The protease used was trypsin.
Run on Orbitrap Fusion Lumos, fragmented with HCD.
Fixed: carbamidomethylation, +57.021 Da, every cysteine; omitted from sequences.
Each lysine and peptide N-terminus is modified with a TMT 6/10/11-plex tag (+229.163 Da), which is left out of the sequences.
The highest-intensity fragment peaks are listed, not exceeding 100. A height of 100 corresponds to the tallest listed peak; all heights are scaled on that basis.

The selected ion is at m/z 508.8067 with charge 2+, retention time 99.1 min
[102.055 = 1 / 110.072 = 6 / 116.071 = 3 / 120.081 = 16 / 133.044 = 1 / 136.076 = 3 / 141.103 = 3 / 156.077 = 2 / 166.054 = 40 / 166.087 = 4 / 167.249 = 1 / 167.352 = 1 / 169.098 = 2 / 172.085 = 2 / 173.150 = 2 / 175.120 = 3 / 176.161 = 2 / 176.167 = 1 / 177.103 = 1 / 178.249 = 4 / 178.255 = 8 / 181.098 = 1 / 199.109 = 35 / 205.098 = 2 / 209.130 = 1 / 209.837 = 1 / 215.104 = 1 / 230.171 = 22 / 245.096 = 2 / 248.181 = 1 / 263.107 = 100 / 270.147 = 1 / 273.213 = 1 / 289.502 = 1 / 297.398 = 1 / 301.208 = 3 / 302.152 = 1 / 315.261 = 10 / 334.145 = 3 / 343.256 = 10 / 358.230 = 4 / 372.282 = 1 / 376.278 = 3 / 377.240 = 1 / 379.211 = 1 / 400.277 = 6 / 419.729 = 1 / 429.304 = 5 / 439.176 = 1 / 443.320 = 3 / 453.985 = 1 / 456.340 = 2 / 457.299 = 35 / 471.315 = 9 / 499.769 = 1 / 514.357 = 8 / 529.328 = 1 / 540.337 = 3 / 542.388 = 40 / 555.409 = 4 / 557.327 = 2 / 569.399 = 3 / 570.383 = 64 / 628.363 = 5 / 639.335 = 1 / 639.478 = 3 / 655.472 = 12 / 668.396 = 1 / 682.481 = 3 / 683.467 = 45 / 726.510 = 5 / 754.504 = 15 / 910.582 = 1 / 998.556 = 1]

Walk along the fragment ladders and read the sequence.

For precursor m/z 508.8067 and charge 2+: neutral mass 1015.599 Da.

y ladder, starting at 19.018 for water plus a proton, read from the C-terminus:
y1 166.054: +147.036 = M(+15.99)
y2 263.107: +97.053 = P
y3 334.145: +71.038 = A
Gap between the last y ion and the whole peptide (MH+): 682.46 = an open gap

b series | from N-terminus | start H+ (1.007):
b1 343.256: +342.249 = L/I with the terminal +229.16
b2 400.277: +57.021 = G
b3 457.299: +57.022 = G
b4 570.383: +113.084 = L/I
b5 683.467: +113.084 = L/I
b6 754.504: +71.037 = A
Last b ion to whole peptide (MH+, less water): 244.09 = a mass that would fit M(+15.99) + P

IGGILAPM(ox), calculated mass 1015.594 Da, is the peptide that was matched. The mass differences alone cannot distinguish L from I.

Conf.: 0.98
Matched peaks: y2 at 263.107 | b4 at 570.383 | b5 at 683.467 | y1 at 166.054 | a4 at 542.388 | b3 at 457.299 | y2-CH4SO at 199.109 | whole tag at 230.171 | b6 at 754.504 | a5 at 655.472 | a1 at 315.261 | b1 at 343.256 | b2 at 400.277 | a3 at 429.304 | a6 at 726.510 | y3 at 334.145 | internal AP-CO at 141.103 | y2-H2O at 245.096 | internal AP at 169.098 | y3-CH4SO at 270.147 | y1-CH4SO at 102.055 | a2 at 372.282